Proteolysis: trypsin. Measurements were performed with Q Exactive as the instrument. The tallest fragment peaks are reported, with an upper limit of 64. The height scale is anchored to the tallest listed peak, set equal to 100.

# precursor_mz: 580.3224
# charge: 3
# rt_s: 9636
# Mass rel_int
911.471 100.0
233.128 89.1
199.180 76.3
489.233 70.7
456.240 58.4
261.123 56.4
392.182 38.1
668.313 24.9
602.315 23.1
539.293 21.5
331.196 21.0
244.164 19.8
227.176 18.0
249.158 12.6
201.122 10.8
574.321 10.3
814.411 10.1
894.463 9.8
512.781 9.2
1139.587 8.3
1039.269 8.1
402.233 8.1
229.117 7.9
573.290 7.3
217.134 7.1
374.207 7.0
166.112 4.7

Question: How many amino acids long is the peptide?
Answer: Length: 15 residues.

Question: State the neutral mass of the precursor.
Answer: 1737.945 Da. Working: subtract the proton mass 1.00728 from the m/z, then multiply by 3.

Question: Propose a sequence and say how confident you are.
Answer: LLPYLDIPFQHASPK, probability 0.99

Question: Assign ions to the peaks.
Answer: a2 (199.180), int LD-CO (201.122), b2 (227.176), int LD (229.117), int PY-CO (233.128), y2 (244.164), int PY (261.123), y3 (331.196), int LPY (374.207), int YLD (392.182), y4 (402.233), y8²⁺ (456.240), int PYLD (489.233), y9²⁺ (512.781), y5 (539.293), precursor-H2O³⁺ (574.321), int PYLDI (602.315), int PFQHAS (668.313), y7 (814.411), y8 (911.471), y10 (1139.587)

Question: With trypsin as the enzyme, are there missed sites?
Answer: No site was missed.

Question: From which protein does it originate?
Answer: Ribosomal protein uS12 methylthiotransferase RimO (rimO, Q9I541), residues 255 to 269.

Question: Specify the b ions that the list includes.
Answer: b2.